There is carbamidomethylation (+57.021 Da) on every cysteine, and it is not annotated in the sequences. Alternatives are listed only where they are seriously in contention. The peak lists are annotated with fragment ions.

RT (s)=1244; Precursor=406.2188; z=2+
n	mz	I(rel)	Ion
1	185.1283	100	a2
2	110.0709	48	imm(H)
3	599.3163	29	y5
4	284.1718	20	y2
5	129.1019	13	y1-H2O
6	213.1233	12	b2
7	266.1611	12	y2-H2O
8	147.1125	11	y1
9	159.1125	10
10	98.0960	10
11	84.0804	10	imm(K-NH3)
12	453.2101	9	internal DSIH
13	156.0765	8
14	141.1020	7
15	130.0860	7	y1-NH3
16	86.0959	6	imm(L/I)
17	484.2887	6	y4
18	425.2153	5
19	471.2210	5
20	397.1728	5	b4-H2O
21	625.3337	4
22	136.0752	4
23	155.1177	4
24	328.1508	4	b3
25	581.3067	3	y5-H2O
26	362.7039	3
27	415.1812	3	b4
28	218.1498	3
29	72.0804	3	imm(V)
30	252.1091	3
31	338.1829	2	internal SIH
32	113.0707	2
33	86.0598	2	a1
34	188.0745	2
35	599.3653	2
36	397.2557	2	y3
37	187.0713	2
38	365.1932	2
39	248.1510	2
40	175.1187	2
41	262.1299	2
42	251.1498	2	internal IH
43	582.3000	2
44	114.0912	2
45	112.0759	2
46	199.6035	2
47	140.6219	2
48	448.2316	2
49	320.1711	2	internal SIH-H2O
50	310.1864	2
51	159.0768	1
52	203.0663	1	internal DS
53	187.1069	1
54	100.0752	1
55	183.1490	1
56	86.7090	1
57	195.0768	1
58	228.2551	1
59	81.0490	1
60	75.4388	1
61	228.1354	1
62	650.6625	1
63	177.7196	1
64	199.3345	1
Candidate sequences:
#1 [+26.0157]-SVDSIHK 75%
#2 another sequence or form 25%

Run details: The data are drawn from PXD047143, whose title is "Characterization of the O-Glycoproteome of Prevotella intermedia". Species sampled: Prevotella intermedia ATCC 25611 = DSM 20706. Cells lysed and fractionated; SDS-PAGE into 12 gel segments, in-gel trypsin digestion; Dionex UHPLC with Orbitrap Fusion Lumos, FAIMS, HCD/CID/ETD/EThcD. Recorded for this sample: strain: ATCC 25611. Protease for the digest: trypsin. Recorded on Orbitrap Fusion Lumos.